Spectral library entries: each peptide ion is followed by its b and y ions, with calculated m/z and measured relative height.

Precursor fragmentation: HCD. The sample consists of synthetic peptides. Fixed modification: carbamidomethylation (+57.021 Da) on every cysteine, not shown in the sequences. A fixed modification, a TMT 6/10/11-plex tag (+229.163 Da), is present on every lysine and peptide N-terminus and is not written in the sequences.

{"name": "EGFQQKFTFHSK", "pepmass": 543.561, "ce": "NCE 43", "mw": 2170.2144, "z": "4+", "peakList": [[300.687, 19, "y3++"], [359.213, 15, "b1"], [374.221, 1, "y4++"], [376.276, 34, "y1"], [416.234, 35, "b2"], [463.308, 100, "y2"], [563.303, 34, "b3"], [588.843, 33, "b6++"], [600.367, 23, "y3"], [662.377, 14, "b7++"], [676.908, 2, "y7++"], [691.361, 18, "b4"], [712.901, 11, "b8++"], [747.435, 6, "y4"], [786.435, 2, "b9++"], [819.420, 5, "b5"], [848.483, 3, "y5"], [995.551, 1, "y6"]]}

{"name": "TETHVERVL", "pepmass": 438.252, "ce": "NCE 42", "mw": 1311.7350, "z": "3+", "peakList": [[132.102, 4, "y1"], [231.170, 6, "y2"], [331.218, 38, "b1"], [349.687, 16, "b4++"], [376.724, 10, "y6++"], [387.271, 18, "y3"], [399.221, 2, "b5++"], [460.260, 100, "b2"], [463.743, 2, "b6++"], [516.314, 42, "y4"], [561.308, 54, "b3"], [615.382, 58, "y5"], [698.367, 8, "b4"], [752.441, 8, "y6"]]}

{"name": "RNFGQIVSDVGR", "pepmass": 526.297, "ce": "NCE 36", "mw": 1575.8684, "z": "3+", "peakList": [[175.119, 21, "y1"], [193.639, 2, "b1++"], [232.140, 4, "y2"], [250.661, 5, "b2++"], [324.195, 2, "b3++"], [331.209, 80, "y3"], [352.706, 8, "b4++"], [373.214, 2, "y7++"], [386.271, 1, "b1"], [416.735, 34, "b5++"], [446.236, 7, "y4"], [473.277, 22, "b6++"], [500.314, 1, "b2"], [522.811, 16, "b7++"], [533.268, 38, "y5"], [566.327, 7, "b8++"], [623.841, 100, "b9++"], [632.336, 40, "y6"], [673.375, 5, "b10++"], [701.886, 7, "b11++"], [704.404, 5, "b4"], [745.420, 14, "y7"], [832.463, 14, "b5"], [873.479, 3, "y8"], [930.500, 3, "y9"], [945.547, 5, "b6"], [1077.569, 3, "y10"], [1191.612, 1, "y11"], [1246.674, 2, "b9"]]}

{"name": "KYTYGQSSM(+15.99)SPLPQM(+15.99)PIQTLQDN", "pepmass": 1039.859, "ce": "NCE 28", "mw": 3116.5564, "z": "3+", "peakList": [[133.061, 4, "y1"], [376.146, 9, "y3"], [489.230, 3, "y4"], [587.428, 2, "b1"], [590.278, 3, "y5"], [600.345, 2, "b6++"], [643.861, 2, "b7++"], [687.377, 5, "b8++"], [718.337, 4, "y6"], [760.895, 9, "b9++"], [804.411, 23, "b10++"], [852.937, 4, "b11++"], [909.479, 100, "b12++"], [928.473, 10, "y8"], [1022.035, 15, "b14++"], [1095.552, 19, "b15++"], [1200.621, 6, "b17++"], [1264.650, 4, "b18++"], [1315.174, 2, "b19++"]]}

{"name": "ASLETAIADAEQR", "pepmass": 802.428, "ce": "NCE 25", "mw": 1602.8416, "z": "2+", "peakList": [[175.119, 16, "y1"], [301.207, 22, "b1"], [303.178, 55, "y2"], [388.239, 12, "b2"], [432.220, 2, "y3"], [501.323, 12, "b3"], [503.257, 100, "y4"], [618.284, 5, "y5"], [630.366, 24, "b4"], [689.321, 10, "y6"], [731.414, 11, "b5"], [873.442, 8, "y8"], [915.535, 19, "b7"], [974.490, 16, "y9"], [986.572, 9, "b8"], [1101.599, 58, "b9"], [1103.533, 12, "y10"], [1172.636, 4, "b10"], [1216.617, 5, "y11"], [1301.679, 24, "b11"], [1303.649, 14, "y12"], [1429.737, 6, "b12"]]}

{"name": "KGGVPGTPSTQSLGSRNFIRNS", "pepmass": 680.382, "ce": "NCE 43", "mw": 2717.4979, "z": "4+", "peakList": [[106.050, 4, "y1"], [294.218, 10, "b1++"], [322.728, 11, "b2++"], [351.239, 100, "b3++"], [376.194, 12, "y3"], [400.773, 70, "b4++"], [477.810, 51, "b6++"], [489.278, 7, "y4"], [525.776, 5, "y9++"], [528.334, 87, "b7++"], [587.428, 17, "b1"], [620.377, 19, "b9++"], [625.834, 8, "y11++"], [636.346, 11, "y5"], [670.901, 5, "b10++"], [689.863, 4, "y12++"], [701.471, 36, "b3"], [734.930, 6, "b11++"], [740.387, 9, "y13++"], [750.389, 13, "y6"], [783.903, 17, "y14++"], [800.539, 29, "b4"], [832.429, 33, "y15++"], [911.464, 11, "y17++"], [954.614, 4, "b6"], [959.990, 20, "y18++"], [1055.661, 4, "b7"]]}